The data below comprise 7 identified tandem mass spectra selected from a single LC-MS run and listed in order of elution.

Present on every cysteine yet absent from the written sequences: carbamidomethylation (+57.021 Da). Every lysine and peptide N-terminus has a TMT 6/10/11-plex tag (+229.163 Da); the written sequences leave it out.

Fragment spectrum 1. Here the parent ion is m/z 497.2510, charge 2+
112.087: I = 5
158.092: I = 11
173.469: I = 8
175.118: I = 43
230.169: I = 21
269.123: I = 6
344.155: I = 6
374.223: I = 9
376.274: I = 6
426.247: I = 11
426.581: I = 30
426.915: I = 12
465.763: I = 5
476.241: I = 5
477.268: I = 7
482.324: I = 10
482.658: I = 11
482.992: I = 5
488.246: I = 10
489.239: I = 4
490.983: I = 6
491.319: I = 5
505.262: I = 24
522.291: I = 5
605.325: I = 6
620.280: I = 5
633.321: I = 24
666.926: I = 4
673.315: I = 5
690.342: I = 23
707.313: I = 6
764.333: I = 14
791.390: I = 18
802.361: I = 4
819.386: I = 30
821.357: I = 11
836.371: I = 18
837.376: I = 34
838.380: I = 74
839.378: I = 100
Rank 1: GSMQGER
ID confidence: 99%
Molecular formula: C36[13C]4H69N12[15N]O14S
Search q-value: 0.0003
Protein match: Uncharacterized protein (CTHT_0026990, G0S6V3)
Neutral mass: 992.487 Da
Marked peaks:
112.087: I = 5 immonium R-NH3
158.092: I = 11 y1-NH3
173.469: I = 8 unassigned
175.118: I = 43 y1
230.169: I = 21 tag ion
269.123: I = 6 unassigned
344.155: I = 6 y3-NH3
374.223: I = 9 b2
376.274: I = 6 unassigned
426.247: I = 11 unassigned
426.581: I = 30 unassigned
426.915: I = 12 unassigned
465.763: I = 5 unassigned
476.241: I = 5 unassigned
477.268: I = 7 a3
482.324: I = 10 unassigned
482.658: I = 11 unassigned
482.992: I = 5 unassigned
488.246: I = 10 p-H2O²⁺
489.239: I = 4 y4
490.983: I = 6 unassigned
491.319: I = 5 unassigned
505.262: I = 24 b3
522.291: I = 5 unassigned
605.325: I = 6 a4
620.280: I = 5 y5
633.321: I = 24 b4
666.926: I = 4 unassigned
673.315: I = 5 b5-NH3
690.342: I = 23 b5
707.313: I = 6 y6
764.333: I = 14 unassigned
791.390: I = 18 a6
802.361: I = 4 b6-NH3
819.386: I = 30 b6
821.357: I = 11 unassigned
836.371: I = 18 unassigned
837.376: I = 34 unassigned
838.380: I = 74 unassigned
839.378: I = 100 unassigned

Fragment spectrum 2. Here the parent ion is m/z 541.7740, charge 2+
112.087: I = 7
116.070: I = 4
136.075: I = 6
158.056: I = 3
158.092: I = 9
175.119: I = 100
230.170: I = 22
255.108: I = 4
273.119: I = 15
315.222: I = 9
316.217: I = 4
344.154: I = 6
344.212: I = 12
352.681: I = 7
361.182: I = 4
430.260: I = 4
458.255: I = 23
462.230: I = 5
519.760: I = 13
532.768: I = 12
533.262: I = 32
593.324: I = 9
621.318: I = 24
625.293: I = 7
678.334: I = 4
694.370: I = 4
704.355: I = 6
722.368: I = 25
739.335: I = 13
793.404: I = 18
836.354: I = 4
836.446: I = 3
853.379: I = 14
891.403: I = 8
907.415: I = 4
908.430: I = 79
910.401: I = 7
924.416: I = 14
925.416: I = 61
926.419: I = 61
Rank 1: NNYTADR
ID confidence: 99%
Molecular formula: C42[13C]4H72N13[15N]O16
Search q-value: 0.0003
Protein match: mitochondrial processing peptidase (CTHT_0055060, G0SBW8)
Neutral mass: 1081.533 Da
Marked peaks:
112.087: I = 7 immonium R-NH3
116.070: I = 4 unassigned
136.075: I = 6 immonium Y
158.056: I = 3 unassigned
158.092: I = 9 y1-NH3
175.119: I = 100 y1
230.170: I = 22 tag ion
255.108: I = 4 unassigned
273.119: I = 15 y2-NH3
315.222: I = 9 unassigned
316.217: I = 4 a1
344.154: I = 6 y3-NH3
344.212: I = 12 b1
352.681: I = 7 unassigned
361.182: I = 4 y3
430.260: I = 4 a2
458.255: I = 23 b2
462.230: I = 5 y4
519.760: I = 13 unassigned
532.768: I = 12 p-H2O²⁺
533.262: I = 32 p-NH3²⁺
593.324: I = 9 a3
621.318: I = 24 b3
625.293: I = 7 y5
678.334: I = 4 unassigned
694.370: I = 4 a4
704.355: I = 6 b4-H2O
722.368: I = 25 b4
739.335: I = 13 y6
793.404: I = 18 b5
836.354: I = 4 unassigned
836.446: I = 3 unassigned
853.379: I = 14 unassigned
891.403: I = 8 b6-NH3
907.415: I = 4 unassigned
908.430: I = 79 b6
910.401: I = 7 unassigned
924.416: I = 14 unassigned
925.416: I = 61 unassigned
926.419: I = 61 unassigned

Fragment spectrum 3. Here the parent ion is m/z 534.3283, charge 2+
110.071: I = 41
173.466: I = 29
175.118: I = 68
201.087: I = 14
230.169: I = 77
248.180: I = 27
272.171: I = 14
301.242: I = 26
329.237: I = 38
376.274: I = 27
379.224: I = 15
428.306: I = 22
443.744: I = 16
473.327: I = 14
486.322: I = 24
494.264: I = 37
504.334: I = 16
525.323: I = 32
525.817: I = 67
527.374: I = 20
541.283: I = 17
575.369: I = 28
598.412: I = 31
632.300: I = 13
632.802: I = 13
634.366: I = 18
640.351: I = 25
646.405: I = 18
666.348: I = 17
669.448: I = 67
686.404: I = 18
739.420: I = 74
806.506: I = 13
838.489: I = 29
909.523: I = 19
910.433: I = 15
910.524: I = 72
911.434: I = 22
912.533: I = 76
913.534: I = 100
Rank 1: VVVAAHSR
ID confidence: 99%
Molecular formula: C44[13C]4H83N14[15N]O12
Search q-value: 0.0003
Protein match: Nucleoporin NUP37 (NUP37, G0S2X1)
Neutral mass: 1066.642 Da
Marked peaks:
110.071: I = 41 immonium H
173.466: I = 29 unassigned
175.118: I = 68 y1
201.087: I = 14 unassigned
230.169: I = 77 tag ion
248.180: I = 27 unassigned
272.171: I = 14 unassigned
301.242: I = 26 a1
329.237: I = 38 b1
376.274: I = 27 unassigned
379.224: I = 15 unassigned
428.306: I = 22 b2
443.744: I = 16 unassigned
473.327: I = 14 unassigned
486.322: I = 24 unassigned
494.264: I = 37 unassigned
504.334: I = 16 unassigned
525.323: I = 32 p-H2O²⁺
525.817: I = 67 p-NH3²⁺
527.374: I = 20 b3
541.283: I = 17 y5
575.369: I = 28 unassigned
598.412: I = 31 b4
632.300: I = 13 unassigned
632.802: I = 13 unassigned
634.366: I = 18 unassigned
640.351: I = 25 y6
646.405: I = 18 unassigned
666.348: I = 17 unassigned
669.448: I = 67 b5
686.404: I = 18 unassigned
739.420: I = 74 y7
806.506: I = 13 b6
838.489: I = 29 unassigned
909.523: I = 19 unassigned
910.433: I = 15 unassigned
910.524: I = 72 unassigned
911.434: I = 22 unassigned
912.533: I = 76 unassigned
913.534: I = 100 unassigned

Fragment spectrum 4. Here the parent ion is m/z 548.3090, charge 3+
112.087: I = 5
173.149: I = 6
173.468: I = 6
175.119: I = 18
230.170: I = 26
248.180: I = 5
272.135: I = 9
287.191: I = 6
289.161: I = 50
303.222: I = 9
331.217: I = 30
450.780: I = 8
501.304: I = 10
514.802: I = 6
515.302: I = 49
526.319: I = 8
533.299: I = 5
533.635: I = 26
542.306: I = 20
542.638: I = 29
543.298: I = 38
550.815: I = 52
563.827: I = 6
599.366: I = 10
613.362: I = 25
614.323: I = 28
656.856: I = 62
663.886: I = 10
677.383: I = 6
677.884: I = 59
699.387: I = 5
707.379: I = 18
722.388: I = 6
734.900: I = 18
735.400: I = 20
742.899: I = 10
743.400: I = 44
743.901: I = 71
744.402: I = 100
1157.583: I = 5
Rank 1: TPDKEPVENR
ID confidence: 99%
Molecular formula: C65[13C]8H121N17[15N]2O23
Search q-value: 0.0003
Protein match: 26S proteasome regulatory subunit-like protein (CTHT_0016490, G0S2A0)
Neutral mass: 1641.905 Da
Marked peaks:
112.087: I = 5 immonium R-NH3
173.149: I = 6 unassigned
173.468: I = 6 unassigned
175.119: I = 18 y1
230.170: I = 26 tag ion
248.180: I = 5 unassigned
272.135: I = 9 y2-NH3
287.191: I = 6 unassigned
289.161: I = 50 y2
303.222: I = 9 a1
331.217: I = 30 b1
450.780: I = 8 b4²⁺
501.304: I = 10 unassigned
514.802: I = 6 unassigned
515.302: I = 49 b5²⁺
526.319: I = 8 unassigned
533.299: I = 5 unassigned
533.635: I = 26 unassigned
542.306: I = 20 p-H2O³⁺
542.638: I = 29 p-NH3³⁺
543.298: I = 38 b3
550.815: I = 52 y7²⁺
563.827: I = 6 b6²⁺
599.366: I = 10 unassigned
613.362: I = 25 b7²⁺
614.323: I = 28 y5
656.856: I = 62 y9²⁺
663.886: I = 10 unassigned
677.383: I = 6 unassigned
677.884: I = 59 b8²⁺
699.387: I = 5 int PDKE
707.379: I = 18 unassigned
722.388: I = 6 unassigned
734.900: I = 18 b9²⁺
735.400: I = 20 b9²⁺ isotope
742.899: I = 10 unassigned
743.400: I = 44 unassigned
743.901: I = 71 unassigned
744.402: I = 100 unassigned
1157.583: I = 5 unassigned

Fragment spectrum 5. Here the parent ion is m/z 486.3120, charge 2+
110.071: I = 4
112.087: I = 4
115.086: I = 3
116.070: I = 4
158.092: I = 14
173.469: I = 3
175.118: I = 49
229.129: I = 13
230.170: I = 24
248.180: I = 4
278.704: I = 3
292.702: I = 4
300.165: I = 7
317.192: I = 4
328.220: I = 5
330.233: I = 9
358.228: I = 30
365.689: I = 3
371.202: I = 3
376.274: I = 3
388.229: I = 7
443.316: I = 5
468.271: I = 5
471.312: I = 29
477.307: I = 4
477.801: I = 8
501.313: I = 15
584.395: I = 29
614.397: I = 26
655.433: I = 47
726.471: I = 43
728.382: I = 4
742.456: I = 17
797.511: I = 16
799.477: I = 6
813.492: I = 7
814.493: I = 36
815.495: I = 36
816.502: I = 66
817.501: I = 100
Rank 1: QIIAAAR
ID confidence: 90%
Competing matches: QLLAAAR (confidence 10%)
The I/L forms fit the peaks equally well.
Molecular formula: C40[13C]4H79N12[15N]O11
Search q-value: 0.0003
Neutral mass: 970.609 Da
Marked peaks (top candidate):
110.071: I = 4 unassigned
112.087: I = 4 immonium R-NH3
115.086: I = 3 unassigned
116.070: I = 4 unassigned
158.092: I = 14 y1-NH3
173.469: I = 3 unassigned
175.118: I = 49 y1
229.129: I = 13 y2-NH3
230.170: I = 24 tag ion
248.180: I = 4 unassigned
278.704: I = 3 unassigned
292.702: I = 4 unassigned
300.165: I = 7 y3-NH3
317.192: I = 4 y3
328.220: I = 5 unassigned
330.233: I = 9 a1
358.228: I = 30 b1
365.689: I = 3 unassigned
371.202: I = 3 y4-NH3
376.274: I = 3 unassigned
388.229: I = 7 y4
443.316: I = 5 a2
468.271: I = 5 unassigned
471.312: I = 29 b2
477.307: I = 4 p-H2O²⁺
477.801: I = 8 p-NH3²⁺
501.313: I = 15 y5
584.395: I = 29 b3
614.397: I = 26 y6
655.433: I = 47 b4
726.471: I = 43 b5
728.382: I = 4 unassigned
742.456: I = 17 unassigned
797.511: I = 16 b6
799.477: I = 6 unassigned
813.492: I = 7 unassigned
814.493: I = 36 unassigned
815.495: I = 36 unassigned
816.502: I = 66 unassigned
817.501: I = 100 unassigned

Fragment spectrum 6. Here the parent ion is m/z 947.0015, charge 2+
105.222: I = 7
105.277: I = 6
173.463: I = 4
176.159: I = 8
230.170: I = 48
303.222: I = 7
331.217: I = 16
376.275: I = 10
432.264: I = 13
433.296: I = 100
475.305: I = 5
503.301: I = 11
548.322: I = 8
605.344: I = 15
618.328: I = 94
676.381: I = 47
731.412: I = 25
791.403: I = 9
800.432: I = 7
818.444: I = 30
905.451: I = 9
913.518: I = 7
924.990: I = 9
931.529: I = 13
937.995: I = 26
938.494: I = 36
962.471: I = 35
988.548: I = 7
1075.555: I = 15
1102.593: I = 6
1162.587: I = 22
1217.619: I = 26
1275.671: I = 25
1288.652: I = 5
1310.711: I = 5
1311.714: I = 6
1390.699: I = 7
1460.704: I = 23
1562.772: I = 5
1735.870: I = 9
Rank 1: TTADLSLGNDAGDGK
ID confidence: 99%
Molecular formula: C73[13C]8H135N19[15N]2O30
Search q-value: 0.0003
Protein match: D-xylose 1-dehydrogenase (NADP(+), D-xylono-1,5-lactone-forming) (CTHT_0008410, G0S017)
Neutral mass: 1891.988 Da
Marked peaks:
105.222: I = 7 unassigned
105.277: I = 6 unassigned
173.463: I = 4 unassigned
176.159: I = 8 unassigned
230.170: I = 48 tag ion
303.222: I = 7 a1
331.217: I = 16 b1
376.275: I = 10 y1
432.264: I = 13 b2
433.296: I = 100 y2
475.305: I = 5 a3
503.301: I = 11 b3
548.322: I = 8 y3
605.344: I = 15 y4
618.328: I = 94 b4
676.381: I = 47 y5
731.412: I = 25 b5
791.403: I = 9 y6
800.432: I = 7 b6-H2O
818.444: I = 30 b6
905.451: I = 9 y7
913.518: I = 7 b7-H2O
924.990: I = 9 unassigned
931.529: I = 13 b7
937.995: I = 26 p-H2O²⁺
938.494: I = 36 p-NH3²⁺
962.471: I = 35 y8
988.548: I = 7 b8
1075.555: I = 15 y9
1102.593: I = 6 b9
1162.587: I = 22 y10
1217.619: I = 26 b10
1275.671: I = 25 y11
1288.652: I = 5 b11
1310.711: I = 5 unassigned
1311.714: I = 6 unassigned
1390.699: I = 7 y12
1460.704: I = 23 b13
1562.772: I = 5 y14
1735.870: I = 9 unassigned

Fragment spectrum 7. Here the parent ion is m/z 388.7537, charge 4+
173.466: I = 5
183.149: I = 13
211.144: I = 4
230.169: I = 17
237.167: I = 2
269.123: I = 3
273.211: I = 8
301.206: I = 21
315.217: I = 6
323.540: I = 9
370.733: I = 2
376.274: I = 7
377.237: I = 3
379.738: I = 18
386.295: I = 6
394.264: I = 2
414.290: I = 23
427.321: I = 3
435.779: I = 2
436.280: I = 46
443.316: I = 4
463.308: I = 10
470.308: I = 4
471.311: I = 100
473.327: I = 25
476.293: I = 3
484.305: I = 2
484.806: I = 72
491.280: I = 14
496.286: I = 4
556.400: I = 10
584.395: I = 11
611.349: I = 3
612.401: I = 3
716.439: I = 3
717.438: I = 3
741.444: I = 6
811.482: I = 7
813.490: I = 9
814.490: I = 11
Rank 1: ALGLPIERPK
ID confidence: 99%
Molecular formula: C66[13C]8H128N16[15N]2O17
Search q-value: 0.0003
Protein match: Citrate synthase (CTHT_0010810, G0S0Q0)
Neutral mass: 1550.986 Da
Marked peaks:
173.466: I = 5 unassigned
183.149: I = 13 int LP-CO
211.144: I = 4 int LP
230.169: I = 17 tag ion
237.167: I = 2 y2²⁺
269.123: I = 3 unassigned
273.211: I = 8 a1
301.206: I = 21 b1
315.217: I = 6 y3²⁺
323.540: I = 9 y6³⁺
370.733: I = 2 y4-H2O²⁺
376.274: I = 7 y1
377.237: I = 3 unassigned
379.738: I = 18 y4²⁺
386.295: I = 6 a2
394.264: I = 2 unassigned
414.290: I = 23 b2
427.321: I = 3 unassigned
435.779: I = 2 unassigned
436.280: I = 46 y5²⁺
443.316: I = 4 a3
463.308: I = 10 unassigned
470.308: I = 4 unassigned
471.311: I = 100 b3
473.327: I = 25 y2
476.293: I = 3 y6-NH3²⁺
484.305: I = 2 unassigned
484.806: I = 72 y6²⁺
491.280: I = 14 unassigned
496.286: I = 4 int PIER
556.400: I = 10 a4
584.395: I = 11 b4
611.349: I = 3 unassigned
612.401: I = 3 y3-NH3
716.439: I = 3 unassigned
717.438: I = 3 unassigned
741.444: I = 6 y4-NH3
811.482: I = 7 unassigned
813.490: I = 9 unassigned
814.490: I = 11 unassigned

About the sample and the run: The specimen is from Thermochaetoides thermophila. Mycelium ground in liquid nitrogen, phenol extraction, trypsin digestion, TMT-10plex labelling, high-pH reversed-phase fractionation; HILIC glycopeptide enrichment with PNGase F deglycosylation; nanoLC-MS/MS data-dependent acquisition on Orbitrap. Recorded for this sample: strain: CGMCC 3.17990; material: mycelium; medium: CCM medium; time: 3 days growth; temperature: 30, 50 and 55 °C mixed in one TMT set; fraction: 7. enzyme=trypsin. Instrument used: Q Exactive Plus. Fragmentation used: HCD.